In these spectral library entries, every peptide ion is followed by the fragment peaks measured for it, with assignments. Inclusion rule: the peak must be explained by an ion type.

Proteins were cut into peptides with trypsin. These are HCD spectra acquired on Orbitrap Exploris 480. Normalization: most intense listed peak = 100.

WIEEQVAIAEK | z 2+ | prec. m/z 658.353
mz[129.1030]=29 [y1-H2O]
mz[143.1185]=37 [int VA-CO]
mz[147.1134]=9 [y1]
mz[159.0924]=37 [imm W]
mz[171.1137]=12 [int VA]
mz[272.1773]=100 [a2]
mz[276.1576]=6 [y2]
mz[300.1725]=16 [b2]
mz[347.1943]=16 [y3]
mz[429.2120]=5 [b3]
mz[460.2785]=16 [y4]
mz[531.3169]=21 [y5]
mz[630.3872]=14 [y6]
mz[758.4472]=13 [y7]
mz[887.4870]=24 [y8]
mz[998.5247]=12 [y9-H2O]
mz[999.5109]=6 [y9-NH3]
mz[1016.5322]=92 [y9]
mz[1129.6199]=23 [y10]
Certainty: very high, 99%

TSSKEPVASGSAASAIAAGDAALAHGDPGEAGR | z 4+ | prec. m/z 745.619
mz[175.1199]=53 [y1]
mz[463.7348]=9 [b10-H2O²⁺]
mz[507.2520]=24 [b11-H2O²⁺]
mz[516.2573]=13 [b11²⁺]
mz[533.2609]=10 [b5]
mz[542.7722]=25 [b12-H2O²⁺]
mz[586.2966]=100 [y6]
mz[621.7974]=10 [b14-H2O²⁺]
mz[630.8086]=11 [b14²⁺]
mz[657.3260]=18 [b15-H2O²⁺]
mz[697.3293]=48 [y15²⁺]
mz[729.3862]=16 [b7]
mz[732.8506]=50 [y16²⁺]
mz[758.3386]=19 [y8]
mz[759.3552]=10 [y17-H2O²⁺]
mz[768.3680]=61 [y17²⁺]
mz[824.9082]=49 [y18²⁺]
mz[860.4286]=13 [y19²⁺]
mz[860.9281]=18 [y19²⁺ iso1]
mz[895.4067]=36 [y9]
mz[903.9492]=32 [y20²⁺]
mz[939.4644]=16 [y21²⁺]
mz[966.4452]=25 [y10]
mz[1079.5243]=9 [y11]
Certainty: very high, 99%

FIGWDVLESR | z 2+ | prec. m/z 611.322
mz[120.0815]=33 [imm F]
mz[159.0933]=6 [imm W]
mz[175.1206]=3 [y1]
mz[233.1664]=58 [a2]
mz[244.1099]=3 [int GW]
mz[261.1621]=11 [b2]
mz[262.1532]=7 [y2]
mz[318.1839]=5 [b3]
mz[359.1403]=3 [int GWD]
mz[391.1969]=4 [y3]
mz[504.2779]=12 [y4]
mz[603.3506]=17 [y5]
mz[718.3762]=27 [y6]
mz[904.4536]=8 [y7]
mz[961.4809]=100 [y8]
mz[1074.5592]=3 [y9]
Certainty: very high, 99%